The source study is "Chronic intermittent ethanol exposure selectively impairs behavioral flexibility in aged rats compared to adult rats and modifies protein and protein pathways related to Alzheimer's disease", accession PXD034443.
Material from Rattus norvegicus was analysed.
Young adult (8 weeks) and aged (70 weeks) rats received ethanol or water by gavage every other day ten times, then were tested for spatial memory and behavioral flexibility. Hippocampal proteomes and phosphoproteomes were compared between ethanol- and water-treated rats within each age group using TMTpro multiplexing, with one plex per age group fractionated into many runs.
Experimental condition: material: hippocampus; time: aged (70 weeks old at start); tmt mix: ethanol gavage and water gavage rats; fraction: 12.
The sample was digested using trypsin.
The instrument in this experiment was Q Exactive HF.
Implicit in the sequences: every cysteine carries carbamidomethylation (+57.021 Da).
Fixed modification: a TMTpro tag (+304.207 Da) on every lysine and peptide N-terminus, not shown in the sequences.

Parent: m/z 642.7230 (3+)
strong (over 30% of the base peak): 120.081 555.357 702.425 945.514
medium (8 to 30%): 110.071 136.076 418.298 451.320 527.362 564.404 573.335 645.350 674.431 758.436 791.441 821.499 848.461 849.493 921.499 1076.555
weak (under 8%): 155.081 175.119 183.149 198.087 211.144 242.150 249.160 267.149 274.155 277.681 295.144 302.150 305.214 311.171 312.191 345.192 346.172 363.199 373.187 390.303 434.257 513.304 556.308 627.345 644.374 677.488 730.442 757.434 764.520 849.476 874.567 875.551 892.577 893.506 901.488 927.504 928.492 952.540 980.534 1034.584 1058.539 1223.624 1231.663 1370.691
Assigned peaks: 451.320 y1, 564.404 y2, 677.488 y3, 764.520 y4, 892.577 y5, 434.257 b1, 645.350 b3, 758.436 b4, 921.499 b5, 1034.584 b6, 874.567 y5-H2O, 875.551 y5-NH3, 513.304 b2-H2O, 627.345 b3-H2O, 1231.663 b8-H2O, 730.442 a4, 893.506 a5, 136.076 Imm-Y, 305.214 cleaved tag
Suggested sequence: EPNLYIQSILK
Assignment confidence: 0.99
Chemical formula: C77[13C]14H150N16[15N]4O24 | Mass error: -0.6 ppm | Intensity explained: 20% | Cleavages seen: 9 of 10 | Source protein: Ral GTPase-activating protein subunit beta (Ralgapb, P86410) | Residues: 111-121